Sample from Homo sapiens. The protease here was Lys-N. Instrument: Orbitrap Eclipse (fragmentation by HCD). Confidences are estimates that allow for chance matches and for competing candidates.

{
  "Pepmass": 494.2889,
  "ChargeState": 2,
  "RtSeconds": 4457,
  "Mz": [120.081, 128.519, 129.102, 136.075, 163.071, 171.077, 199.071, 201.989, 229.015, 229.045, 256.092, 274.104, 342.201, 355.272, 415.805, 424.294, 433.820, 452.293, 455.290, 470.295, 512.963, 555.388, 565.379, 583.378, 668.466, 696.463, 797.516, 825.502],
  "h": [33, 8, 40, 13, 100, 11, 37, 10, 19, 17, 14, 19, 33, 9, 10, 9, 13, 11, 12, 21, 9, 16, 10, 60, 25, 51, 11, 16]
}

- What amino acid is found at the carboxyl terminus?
  Glycine (G).

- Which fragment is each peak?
  163.071: y2
274.104: y3-H2O
342.201: internal-ILD
355.272: b3
470.295: b4
555.388: a5
583.378: b5
668.466: a6
696.463: b6
825.502: b7

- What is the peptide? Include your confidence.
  {"KILDLIESG": 0.99}

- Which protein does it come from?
  Aldehyde dehydrogenase 1A1 (ALDH1A1, P00352), residues 353 to 361.

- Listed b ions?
  b3, b4, b5, b6 and b7.

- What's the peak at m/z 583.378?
  Ion b5 is the peak at m/z 583.378: the first 5 residues (KILDL), charge 1+.

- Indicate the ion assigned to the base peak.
  The signal at m/z 163.071 corresponds to y2, namely the last 2 residues (SG), charge 1+.